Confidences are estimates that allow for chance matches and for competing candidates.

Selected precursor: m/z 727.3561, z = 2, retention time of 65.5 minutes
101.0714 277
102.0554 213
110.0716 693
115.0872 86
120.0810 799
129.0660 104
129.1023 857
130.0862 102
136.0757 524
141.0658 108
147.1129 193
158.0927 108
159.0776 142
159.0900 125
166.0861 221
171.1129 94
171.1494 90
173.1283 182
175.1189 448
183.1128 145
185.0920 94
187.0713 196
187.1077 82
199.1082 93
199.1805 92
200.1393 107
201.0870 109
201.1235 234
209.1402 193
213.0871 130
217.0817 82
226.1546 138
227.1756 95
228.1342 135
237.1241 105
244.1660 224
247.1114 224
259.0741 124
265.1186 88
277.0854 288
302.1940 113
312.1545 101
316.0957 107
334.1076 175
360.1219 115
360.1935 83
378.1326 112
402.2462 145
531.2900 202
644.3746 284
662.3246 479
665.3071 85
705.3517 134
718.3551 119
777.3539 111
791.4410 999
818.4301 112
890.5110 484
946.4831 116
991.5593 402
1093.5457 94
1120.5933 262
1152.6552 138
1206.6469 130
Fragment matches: {"y1 +R": 175.1189, "y3 +NL": 402.2462, "y4 +E": 531.2900, "y5 +L": 644.3746, "y6 +F": 791.4410, "y7 +V": 890.5110, "y8 +T": 991.5593, "y9 +E": 1120.5933, "b2 +GE": 187.0713, "b3 +M(ox)": 334.1076, "y1-NH3": 158.0927, "b3-H2O": 316.0957, "a2": 159.0776, "p-H2O++": 718.3551, "int(M(ox)ET-H2O)": 360.1219, "int(M(ox)ET)": 378.1326, "imm(E)": 102.0554, "imm(F)": 120.0810}
Proposed sequence: GEM(ox)ETVFLENLR
Confidence in the match: firm
Modifications: oxidation on M3 | Theoretical neutral mass: 1452.6919 Da | Measured neutral mass: 1452.698 Da

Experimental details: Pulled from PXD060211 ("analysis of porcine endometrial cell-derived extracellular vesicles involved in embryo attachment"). Sample source (organism): Sus scrofa domesticus. The study asks how hormone treatment of primary porcine endometrial cells changes the protein cargo of their secreted extracellular vesicles and their effect on embryo attachment. Vesicles from untreated cells and from cells treated with diestrus-like estradiol plus progesterone were compared by proteomics, with three biological replicates per group. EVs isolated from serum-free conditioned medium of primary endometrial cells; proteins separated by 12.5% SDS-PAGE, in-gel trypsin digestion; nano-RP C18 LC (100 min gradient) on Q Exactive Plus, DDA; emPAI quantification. Conditions of this sample: strain: primary endometrial cells; material: extracellular vesicles from cell culture medium; medium: DMEM without fetal bovine serum. Protein digestion was performed with trypsin.